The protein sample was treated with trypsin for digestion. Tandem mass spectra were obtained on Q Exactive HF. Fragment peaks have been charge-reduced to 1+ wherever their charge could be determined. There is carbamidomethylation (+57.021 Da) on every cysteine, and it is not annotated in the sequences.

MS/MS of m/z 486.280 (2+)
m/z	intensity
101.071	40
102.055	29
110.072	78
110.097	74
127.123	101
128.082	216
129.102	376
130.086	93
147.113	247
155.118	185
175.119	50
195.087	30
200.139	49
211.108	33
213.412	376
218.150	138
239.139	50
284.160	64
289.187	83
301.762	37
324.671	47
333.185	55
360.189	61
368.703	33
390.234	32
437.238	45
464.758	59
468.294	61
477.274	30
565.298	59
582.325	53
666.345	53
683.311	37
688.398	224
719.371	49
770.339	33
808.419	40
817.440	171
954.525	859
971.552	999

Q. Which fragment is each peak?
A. imm(Q) = 101.071 | imm(E) = 102.055 | a1 = 127.123 | y1-18 = 129.102 | y1-17 = 130.086 | y1 = 147.113 | b1 = 155.118 | y2-18 = 200.139 | y2 = 218.150 | b2 = 284.160 | y3 = 289.187 | b6-18^2 = 333.185 | b7-18^2 = 368.703 | y4 = 390.234 | b4-17 = 437.238 | precursor-18^2 = 477.274 | b5-17 = 565.298 | b5 = 582.325 | b6-17 = 666.345 | y7 = 688.398 | b8-17 = 808.419 | y8 = 817.440 | precursor = 971.552

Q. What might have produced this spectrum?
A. (+26)-KEAVQTAAK
Match confidence: 90%